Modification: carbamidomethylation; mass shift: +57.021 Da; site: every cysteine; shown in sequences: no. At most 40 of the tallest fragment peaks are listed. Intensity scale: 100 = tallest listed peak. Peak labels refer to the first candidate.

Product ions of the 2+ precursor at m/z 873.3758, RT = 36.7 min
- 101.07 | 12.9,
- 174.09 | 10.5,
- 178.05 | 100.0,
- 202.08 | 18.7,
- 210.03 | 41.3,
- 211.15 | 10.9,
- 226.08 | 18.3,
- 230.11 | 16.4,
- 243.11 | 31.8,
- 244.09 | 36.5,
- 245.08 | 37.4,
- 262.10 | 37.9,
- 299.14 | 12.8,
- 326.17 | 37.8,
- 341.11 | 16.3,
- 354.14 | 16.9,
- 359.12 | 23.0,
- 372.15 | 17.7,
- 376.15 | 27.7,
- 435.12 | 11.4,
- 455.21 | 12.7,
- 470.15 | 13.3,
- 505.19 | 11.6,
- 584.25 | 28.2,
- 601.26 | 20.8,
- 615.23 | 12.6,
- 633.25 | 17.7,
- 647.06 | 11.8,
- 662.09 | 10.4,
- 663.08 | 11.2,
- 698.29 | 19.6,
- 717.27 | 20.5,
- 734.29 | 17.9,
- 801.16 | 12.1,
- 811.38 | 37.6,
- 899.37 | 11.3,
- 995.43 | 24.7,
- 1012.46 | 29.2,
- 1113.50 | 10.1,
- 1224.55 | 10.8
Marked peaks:
m/z 101.07: immonium Q
m/z 174.09: a2
m/z 202.08: b2
m/z 211.15: int PL
m/z 230.11: int TQ
m/z 243.11: int NQ
m/z 244.09: y2-H2O
m/z 245.08: y2-NH3
m/z 262.10: y2
m/z 299.14: b3
m/z 326.17: int PLD
m/z 354.14: int QEN-H2O
m/z 359.12: y3-NH3
m/z 372.15: int QEN
m/z 376.15: y3
m/z 455.21: int PLDE
m/z 505.19: y4
m/z 615.23: y5-H2O
m/z 633.25: y5
m/z 698.29: int PLDEEN
m/z 717.27: y6-NH3
m/z 734.29: y6
m/z 899.37: b8
m/z 995.43: b9-NH3
m/z 1012.46: b9
m/z 1113.50: b10
m/z 1224.55: b11-NH3
First choice: NSPLDEENLTQENQD
Posterior probability: 99%
PTMs: none
Theoretical neutral mass: 1744.7388 Da
Matched intensity: 62%
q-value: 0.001
Measured neutral mass: 1744.737 Da

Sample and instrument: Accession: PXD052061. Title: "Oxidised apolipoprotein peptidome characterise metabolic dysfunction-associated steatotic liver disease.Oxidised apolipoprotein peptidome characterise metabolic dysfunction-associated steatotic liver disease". Species: Homo sapiens. Sample details: material: serum. No protease was added before measurement. The measurements were made on Q Exactive.